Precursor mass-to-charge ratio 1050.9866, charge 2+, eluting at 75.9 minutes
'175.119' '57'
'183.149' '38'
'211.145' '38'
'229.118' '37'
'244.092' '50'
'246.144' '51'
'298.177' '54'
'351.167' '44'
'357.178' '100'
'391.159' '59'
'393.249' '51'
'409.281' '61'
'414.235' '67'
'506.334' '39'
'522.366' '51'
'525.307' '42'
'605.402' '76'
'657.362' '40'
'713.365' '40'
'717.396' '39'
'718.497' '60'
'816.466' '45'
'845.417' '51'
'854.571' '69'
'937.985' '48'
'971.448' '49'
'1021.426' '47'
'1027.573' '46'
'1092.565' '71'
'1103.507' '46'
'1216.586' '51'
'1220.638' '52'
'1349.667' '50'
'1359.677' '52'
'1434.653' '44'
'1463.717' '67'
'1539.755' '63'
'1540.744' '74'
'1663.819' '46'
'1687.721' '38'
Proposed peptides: {"IDQFYSMIEEGMKDPAIN": 0.99}
Calculated mass: 2099.9544 Da | Precursor mass error: +2.0 ppm | Matched intensity: 28% | Cleavages seen: 9 of 17 | Protein: Chemotaxis protein MotB (SAMN05192540_2766, A0A1H4R5U2) | Position in protein: 266-283 | Neutral mass: 2099.959 Da | Residues the ladder does not order: I1-D2, F4-Y5, S6-M7, G11-M12, K13-D14, P15-A16, I17-N18
Identified fragments:
'175.119' '57' ?
'183.149' '38' ?
'211.145' '38' ?
'229.118' '37' b2
'244.092' '50' ?
'246.144' '51' y2
'298.177' '54' ?
'351.167' '44' ?
'357.178' '100' b3
'391.159' '59' int DQF
'393.249' '51' ?
'409.281' '61' ?
'414.235' '67' y4
'506.334' '39' ?
'522.366' '51' ?
'525.307' '42' ?
'605.402' '76' ?
'657.362' '40' y6
'713.365' '40' ?
'717.396' '39' ?
'718.497' '60' ?
'816.466' '45' ?
'845.417' '51' y8
'854.571' '69' ?
'937.985' '48' ?
'971.448' '49' ?
'1021.426' '47' ?
'1027.573' '46' ?
'1092.565' '71' ?
'1103.507' '46' y10
'1216.586' '51' y11
'1220.638' '52' ?
'1349.667' '50' ?
'1359.677' '52' ?
'1434.653' '44' y13
'1463.717' '67' ?
'1539.755' '63' ?
'1540.744' '74' ?
'1663.819' '46' ?
'1687.721' '38' b14

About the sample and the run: Organism(s): Maribacter sp. MAR_2009_72. Conditions of this sample: strain: MAR_2009_72 (DSM 29384); material: cells; medium: HaHa_100V with 0.3 g/L casamino acids; treatment: galactose; dose: 2 g/L; time: harvest at OD600 0.25. Digestion enzyme: trypsin. Instrument: Q Exactive HF; fragmentation: HCD.